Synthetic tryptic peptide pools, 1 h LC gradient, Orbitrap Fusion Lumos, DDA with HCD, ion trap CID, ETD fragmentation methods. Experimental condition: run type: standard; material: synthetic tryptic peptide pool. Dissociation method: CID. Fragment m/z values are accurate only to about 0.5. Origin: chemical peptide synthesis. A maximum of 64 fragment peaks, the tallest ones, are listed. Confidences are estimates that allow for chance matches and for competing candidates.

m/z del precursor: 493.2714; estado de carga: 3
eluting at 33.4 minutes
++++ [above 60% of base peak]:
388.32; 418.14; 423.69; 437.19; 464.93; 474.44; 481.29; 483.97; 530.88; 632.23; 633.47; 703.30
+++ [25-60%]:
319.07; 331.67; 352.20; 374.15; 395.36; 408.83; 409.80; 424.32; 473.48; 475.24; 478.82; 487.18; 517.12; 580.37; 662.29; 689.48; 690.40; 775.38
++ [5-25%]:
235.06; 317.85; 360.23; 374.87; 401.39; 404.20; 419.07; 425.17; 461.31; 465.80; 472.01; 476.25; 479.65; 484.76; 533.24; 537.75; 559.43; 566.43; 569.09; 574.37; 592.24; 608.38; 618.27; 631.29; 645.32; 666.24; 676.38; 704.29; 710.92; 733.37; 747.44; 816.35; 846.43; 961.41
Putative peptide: GIHTGPVLADVVGDK, very strong
PTMs: none
Mass error: -0.9 ppm
Intensity explained: 52%
Residues whose order the peaks leave open: I2-V7, G13-D14
Fragment ions: y3 (319.07); y4 (418.14); y5 (517.12); y6 (632.23); y7 (703.30); y7(2+) (352.20); y8 (816.35); y8(2+) (408.83); y14(2+) (710.92); y14(3+) (474.44); b7 (662.29); b7(2+) (331.67); b8 (775.38); b8(2+) (388.32); b9 (846.43); b9(2+) (423.69); b10 (961.41); b10(2+) (481.29); b11(2+) (530.88); b12(2+) (580.37); b14(2+) (666.24); parent-18(3+) (487.18); y4 13C (419.07); y7 13C (704.29)